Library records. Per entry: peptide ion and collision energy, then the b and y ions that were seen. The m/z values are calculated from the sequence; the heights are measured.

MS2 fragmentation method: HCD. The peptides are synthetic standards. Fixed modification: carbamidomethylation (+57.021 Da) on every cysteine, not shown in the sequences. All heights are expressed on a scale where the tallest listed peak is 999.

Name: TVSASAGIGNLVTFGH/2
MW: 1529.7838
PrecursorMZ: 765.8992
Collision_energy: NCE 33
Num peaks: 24
156.077 440 y1
201.123 849 b2
213.098 519 y2
288.155 300 b3
359.193 60 b4
360.167 420 y3
446.225 50 b5
461.214 999 y4
479.261 10 y9++
517.262 20 b6
543.291 20 y11++
560.283 370 y5
574.283 60 b7
673.367 140 y6
687.367 20 b8
787.410 100 y7
844.431 659 y8
957.515 130 y9
971.516 20 b11
1014.537 470 y10
1085.574 200 y11
1172.606 240 y12
1243.643 80 y13
1330.675 230 y14

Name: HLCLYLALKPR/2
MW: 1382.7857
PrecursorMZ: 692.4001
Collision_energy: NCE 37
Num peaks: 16
175.119 90 y1
251.150 759 b2
272.172 170 y2
400.267 70 y3
411.181 90 b3
513.351 90 y4
524.265 60 b4
584.388 150 y5
687.328 40 b5
697.472 190 y6
800.412 20 b6
860.535 290 y7
871.449 40 b7
973.619 270 y8
1133.650 999 y9
1246.734 330 y10

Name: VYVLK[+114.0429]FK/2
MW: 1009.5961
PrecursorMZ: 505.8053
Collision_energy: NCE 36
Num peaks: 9
147.113 130 y1
263.139 999 b2
294.181 360 y2
362.207 160 b3
475.292 30 b4
536.319 939 y3
649.403 809 y4
748.472 929 y5
911.535 240 y6

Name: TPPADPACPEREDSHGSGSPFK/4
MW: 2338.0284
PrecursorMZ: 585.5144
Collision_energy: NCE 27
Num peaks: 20
147.113 30 y1
199.108 200 b2
391.234 10 y3
452.220 100 y9++
482.225 20 b5
619.944 190 y17+++
622.320 10 y6
658.287 70 y18+++
679.341 50 y7
681.966 50 y19+++
682.625 40 b20+++
714.317 999 y20+++
718.809 20 b13++
746.668 30 y21+++
765.353 50 y14++
845.368 20 y15++
929.413 140 y17++
986.926 60 y18++
1022.445 30 y19++
1023.435 20 b20++

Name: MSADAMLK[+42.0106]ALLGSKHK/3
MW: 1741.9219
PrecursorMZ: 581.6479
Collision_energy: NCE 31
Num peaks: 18
147.113 120 y1
219.080 240 b2
284.172 140 y2
476.181 30 b5
512.319 40 y9++
556.320 430 y5
568.861 150 y10++
634.381 120 y11++
669.404 290 y6
669.900 220 y12++
727.413 350 y13++
762.932 689 y14++
782.488 240 y7
806.448 999 y15++
853.525 420 y8
1023.631 280 y9
1136.715 160 y10
1267.755 80 y11

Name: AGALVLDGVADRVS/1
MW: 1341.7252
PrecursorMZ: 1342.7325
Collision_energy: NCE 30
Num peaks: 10
313.187 30 b4
412.255 30 b5
525.340 10 b6
547.283 10 y5
697.388 20 b8
703.373 999 y7
796.456 20 b9
818.400 20 y8
931.484 10 y9
1271.695 100 y13